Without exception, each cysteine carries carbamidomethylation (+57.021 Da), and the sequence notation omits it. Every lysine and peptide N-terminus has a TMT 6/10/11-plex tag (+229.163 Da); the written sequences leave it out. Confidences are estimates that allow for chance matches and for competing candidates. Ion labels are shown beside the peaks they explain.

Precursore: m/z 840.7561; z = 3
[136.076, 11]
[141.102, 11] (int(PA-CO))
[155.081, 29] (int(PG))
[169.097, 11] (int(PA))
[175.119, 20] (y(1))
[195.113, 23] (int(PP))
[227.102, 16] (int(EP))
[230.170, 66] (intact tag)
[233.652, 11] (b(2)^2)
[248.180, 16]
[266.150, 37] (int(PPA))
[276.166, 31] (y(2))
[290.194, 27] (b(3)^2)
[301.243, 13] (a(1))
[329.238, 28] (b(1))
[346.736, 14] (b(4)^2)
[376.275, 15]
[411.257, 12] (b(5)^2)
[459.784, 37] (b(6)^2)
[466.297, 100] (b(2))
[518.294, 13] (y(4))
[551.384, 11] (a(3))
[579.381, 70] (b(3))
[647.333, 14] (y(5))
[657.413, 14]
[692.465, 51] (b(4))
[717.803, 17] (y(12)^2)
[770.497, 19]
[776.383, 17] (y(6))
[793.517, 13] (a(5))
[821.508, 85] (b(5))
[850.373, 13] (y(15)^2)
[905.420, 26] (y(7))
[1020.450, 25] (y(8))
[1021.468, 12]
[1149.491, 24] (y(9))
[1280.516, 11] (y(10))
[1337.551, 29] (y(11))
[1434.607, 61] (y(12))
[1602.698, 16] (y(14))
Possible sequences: {"VHLLEPPAPGMEDEEELETR": "firm"}
Modified residues: only the fixed ones | Precursor error: +1.9 ppm | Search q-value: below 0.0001 | From protein: BLOC-2 complex member HPS6 (HPS6, Q86YV9) | Protein positions: 353-372 | Species: Homo sapiens | Observed mass: 2519.246 Da

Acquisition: Organism of origin: Homo sapiens. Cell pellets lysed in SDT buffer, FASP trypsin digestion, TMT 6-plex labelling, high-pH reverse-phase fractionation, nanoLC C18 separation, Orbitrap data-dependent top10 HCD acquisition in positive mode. Sample details: strain: SaOS-2; material: osteosarcoma cells; tmt mix: MST4 overexpression and empty vector control, three replicates each. The peptides result from digestion with trypsin. Acquisition details: instrument Orbitrap Fusion, fragmentation HCD.